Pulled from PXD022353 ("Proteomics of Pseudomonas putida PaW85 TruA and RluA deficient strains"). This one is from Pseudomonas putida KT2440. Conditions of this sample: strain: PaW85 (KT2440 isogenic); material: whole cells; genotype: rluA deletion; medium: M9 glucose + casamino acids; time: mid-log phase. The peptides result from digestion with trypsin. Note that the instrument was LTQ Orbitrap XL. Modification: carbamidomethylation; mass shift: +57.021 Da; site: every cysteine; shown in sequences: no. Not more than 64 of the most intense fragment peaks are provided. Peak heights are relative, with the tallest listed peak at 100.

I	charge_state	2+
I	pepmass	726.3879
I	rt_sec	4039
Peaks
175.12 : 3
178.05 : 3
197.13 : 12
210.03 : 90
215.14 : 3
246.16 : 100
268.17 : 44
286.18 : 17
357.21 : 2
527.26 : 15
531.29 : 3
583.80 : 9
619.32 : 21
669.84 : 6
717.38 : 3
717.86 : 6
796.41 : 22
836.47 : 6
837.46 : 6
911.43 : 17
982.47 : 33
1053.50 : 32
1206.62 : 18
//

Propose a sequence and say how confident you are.
LTALAADHQAVDAR 90%

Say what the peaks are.
175.12: y1 +R
246.16: y2 +A
531.29: y5 +AVD
796.41: y7 +HQ
911.43: y8 +D
982.47: y9 +A
1053.50: y10 +A
527.26: y10++
583.80: y11++ +L
619.32: y12++ +A
669.84: y13++ +T
215.14: b2 +LT
286.18: b3 +A
1206.62: b12
197.13: b2-H2O
268.17: b3-H2O
717.38: parent-H2O++
717.86: parent-NH3++
357.21: int TALA

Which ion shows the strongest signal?
The peak at m/z 246.16 comes from y2, that is, the last 2 residues (AR), charge 1+.

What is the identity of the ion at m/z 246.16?
m/z 246.16 represents y2, namely the last 2 residues (AR), charge 1+.